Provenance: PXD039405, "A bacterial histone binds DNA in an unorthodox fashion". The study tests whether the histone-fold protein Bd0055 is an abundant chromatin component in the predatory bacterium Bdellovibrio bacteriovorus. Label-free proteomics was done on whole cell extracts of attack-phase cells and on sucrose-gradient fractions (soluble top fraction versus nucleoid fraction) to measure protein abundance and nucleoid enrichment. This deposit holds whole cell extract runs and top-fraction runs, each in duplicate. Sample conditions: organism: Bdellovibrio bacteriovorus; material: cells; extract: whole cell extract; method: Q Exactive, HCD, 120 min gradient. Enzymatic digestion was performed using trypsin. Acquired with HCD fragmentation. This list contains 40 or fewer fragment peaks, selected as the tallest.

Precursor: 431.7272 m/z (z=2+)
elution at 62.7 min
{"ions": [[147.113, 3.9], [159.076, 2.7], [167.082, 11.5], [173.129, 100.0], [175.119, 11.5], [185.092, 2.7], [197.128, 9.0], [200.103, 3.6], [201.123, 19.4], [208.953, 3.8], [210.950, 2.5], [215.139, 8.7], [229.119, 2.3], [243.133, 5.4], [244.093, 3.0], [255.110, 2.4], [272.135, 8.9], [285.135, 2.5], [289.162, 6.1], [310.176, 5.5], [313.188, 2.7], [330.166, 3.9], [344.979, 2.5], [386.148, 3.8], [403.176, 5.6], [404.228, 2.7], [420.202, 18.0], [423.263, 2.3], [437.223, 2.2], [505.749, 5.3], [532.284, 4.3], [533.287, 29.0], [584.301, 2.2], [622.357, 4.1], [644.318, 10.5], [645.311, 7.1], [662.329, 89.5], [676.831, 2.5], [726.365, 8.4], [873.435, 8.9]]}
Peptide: SIEIMNR
Reliability: confident, 99%
Mods: none | Calculated mass: 861.4378 Da | Mass error: +2.3 ppm | Bond coverage: 5 of 6 | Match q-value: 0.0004 | Observed mass: 861.440 Da | Order taken from the database: S1-I2
Assigned peaks: 173.129 a2, 175.119 y1, 201.123 b2, 215.139 int. IE-CO, 243.133 int. IE, 272.135 y2-NH3, 289.162 y2, 330.166 b3, 403.176 y3-NH3, 420.202 y3, 533.287 y4, 644.318 y5-H2O, 662.329 y5